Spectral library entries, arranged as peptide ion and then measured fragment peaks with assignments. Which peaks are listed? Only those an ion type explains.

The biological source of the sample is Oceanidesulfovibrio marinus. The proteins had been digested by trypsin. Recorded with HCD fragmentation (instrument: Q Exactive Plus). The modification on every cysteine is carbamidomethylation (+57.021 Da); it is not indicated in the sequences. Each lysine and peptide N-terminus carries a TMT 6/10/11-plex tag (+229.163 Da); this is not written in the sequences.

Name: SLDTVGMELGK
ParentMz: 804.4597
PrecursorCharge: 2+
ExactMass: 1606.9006
peak_mz: [230.170,289.208,317.202,376.275,402.291,430.286,433.297,545.313,546.381,646.360,675.423,717.433,727.418,745.431,795.455,802.453,806.466,863.486,933.488,962.552,1062.530,1063.607,1175.617,1178.631,1291.716]
ab: [718,66,286,217,50,197,383,999,334,273,191,80,62,309,299,148,112,484,118,179,206,451,121,137,72]
label: ["cleaved tag","a1","b1","y1","a2","b2","y2","b3","y3","b4","y4","a5","b5-H2O","b5","prec-H2O++","b6","y5","y6","b7","y7","b8","y8","b9","y9","y10"]
Est. probability: 99%